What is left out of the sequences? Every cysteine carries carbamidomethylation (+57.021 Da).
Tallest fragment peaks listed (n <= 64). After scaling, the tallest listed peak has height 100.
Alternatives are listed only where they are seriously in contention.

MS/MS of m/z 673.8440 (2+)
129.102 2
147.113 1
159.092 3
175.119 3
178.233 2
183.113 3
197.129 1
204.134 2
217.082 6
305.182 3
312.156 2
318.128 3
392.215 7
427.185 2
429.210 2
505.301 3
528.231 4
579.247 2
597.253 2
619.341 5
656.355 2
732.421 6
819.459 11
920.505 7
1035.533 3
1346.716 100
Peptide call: (pyro)-QVTDTSLNLSTGK [almost certain, 99%]
Elemental formula: C56H95N15O23
Matched intensity: 35%
Cleavages seen: 10 of 12
Source protein: Uncharacterized protein LOC113496067 (LOC113496067, A0A7E5VRR3)
Protein positions: 1822-1834
Residues the ladder does not order: Q1-T3
Peak annotations: y1-H2O 129.102; y1 147.113; a2 183.113; y2 204.134; y3 305.182; b3 312.156; int. TDT 318.128; y4 392.215; b4 427.185; y5 505.301; b5 528.231; b6-H2O 597.253; y6 619.341; y7 732.421; y8 819.459; y9 920.505; y10 1035.533

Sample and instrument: Species listed for the study: Spodoptera frugiperda and Trichoplusia ni. Recorded for this sample: strain: High Five; material: cells; extract: tryptic peptides, high pH reversed-phase prefractionated; method: MaxQuant Andromeda peak list, HCD FTMS. Proteins were proteolysed with trypsin. The peak lists were processed by MaxQuant, which moves fragments of known charge to their 1+ m/z.